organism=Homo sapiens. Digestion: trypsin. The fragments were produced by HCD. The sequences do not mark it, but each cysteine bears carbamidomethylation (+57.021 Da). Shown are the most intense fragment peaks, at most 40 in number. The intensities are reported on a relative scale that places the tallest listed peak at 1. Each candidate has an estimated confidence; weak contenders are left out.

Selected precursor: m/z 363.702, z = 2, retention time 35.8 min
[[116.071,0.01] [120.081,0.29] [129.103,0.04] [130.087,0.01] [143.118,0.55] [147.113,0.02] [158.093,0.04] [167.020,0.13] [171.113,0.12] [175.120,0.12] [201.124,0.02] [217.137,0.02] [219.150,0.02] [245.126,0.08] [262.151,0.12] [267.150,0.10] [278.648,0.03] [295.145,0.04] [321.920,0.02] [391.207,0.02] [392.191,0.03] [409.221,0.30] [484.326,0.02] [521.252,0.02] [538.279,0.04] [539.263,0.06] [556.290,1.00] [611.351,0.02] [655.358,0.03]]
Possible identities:
  AVFFSR [99%]
Species: Homo sapiens
Order taken from the database: none
Interpreted peaks:
[[116.071,0.01] [unassigned] [120.081,0.29] [immonium F] [129.103,0.04] [unassigned] [130.087,0.01] [unassigned] [143.118,0.55] [a2] [147.113,0.02] [unassigned] [158.093,0.04] [y1-17] [167.020,0.13] [unassigned] [171.113,0.12] [b2] [175.120,0.12] [y1] [201.124,0.02] [unassigned] [217.137,0.02] [unassigned] [219.150,0.02] [unassigned] [245.126,0.08] [y2-17] [262.151,0.12] [y2] [267.150,0.10] [FF-28 internal] [278.648,0.03] [y4^2+] [295.145,0.04] [FF internal] [321.920,0.02] [unassigned] [391.207,0.02] [y3-18] [392.191,0.03] [y3-17] [409.221,0.30] [y3] [484.326,0.02] [unassigned] [521.252,0.02] [unassigned] [538.279,0.04] [y4-18] [539.263,0.06] [y4-17] [556.290,1.00] [y4] [611.351,0.02] [unassigned] [655.358,0.03] [y5]]